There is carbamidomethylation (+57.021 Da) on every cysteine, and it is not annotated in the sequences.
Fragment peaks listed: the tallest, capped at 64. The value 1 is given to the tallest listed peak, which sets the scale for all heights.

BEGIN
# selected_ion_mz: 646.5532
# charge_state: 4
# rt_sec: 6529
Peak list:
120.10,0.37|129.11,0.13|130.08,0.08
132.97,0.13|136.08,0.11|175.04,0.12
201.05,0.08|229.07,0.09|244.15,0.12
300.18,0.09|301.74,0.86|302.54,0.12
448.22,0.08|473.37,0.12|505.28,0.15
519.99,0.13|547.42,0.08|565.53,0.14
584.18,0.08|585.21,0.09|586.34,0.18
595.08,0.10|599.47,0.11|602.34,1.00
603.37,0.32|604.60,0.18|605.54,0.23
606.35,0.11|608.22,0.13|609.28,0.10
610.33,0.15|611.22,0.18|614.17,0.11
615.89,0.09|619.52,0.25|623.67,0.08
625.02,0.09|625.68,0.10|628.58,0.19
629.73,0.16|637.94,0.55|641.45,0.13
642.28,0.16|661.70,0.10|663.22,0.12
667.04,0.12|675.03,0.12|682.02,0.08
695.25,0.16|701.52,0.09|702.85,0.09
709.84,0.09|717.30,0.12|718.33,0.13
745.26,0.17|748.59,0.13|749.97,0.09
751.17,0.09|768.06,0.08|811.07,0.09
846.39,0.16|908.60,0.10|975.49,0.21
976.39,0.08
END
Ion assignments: 448.22 [y3], 505.28 [y4], 602.34 [y5], 301.74 [y5 2+], 717.30 [y6], 846.39 [y7], 975.49 [y8], 701.52 [b6], 595.08 [b10 2+], 675.03 [b11 2+], 748.59 [b12 2+], 908.60 [b8-H2O], 175.04 [y1 or a2], 642.28 [precursor-H2O 4+], 120.10 [imm F], 603.37 [y5 iso1], 976.39 [y8 iso1]
Peptide call: TTLQQEKPDFCFLEEDPGICR [99%]
Calculated mass: 2582.1781 Da | Precursor error: +2.2 ppm | Bond coverage: 10 of 20 | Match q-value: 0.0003 | Protein match: Tissue factor pathway inhibitor (TFPI, P10646) | Taxon: Homo sapiens | Observed mass: 2582.184 Da

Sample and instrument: The sample originates from Homo sapiens. Conditions of this sample: material: neuron-derived exosomes from blood plasma; extract: L1CAM immunocapture, S-trap tryptic digest. The proteins were cleaved with trypsin. Fragment spectra were generated by HCD and measured on Orbitrap Fusion. Expect fragment mass errors of up to 0.5 m/z.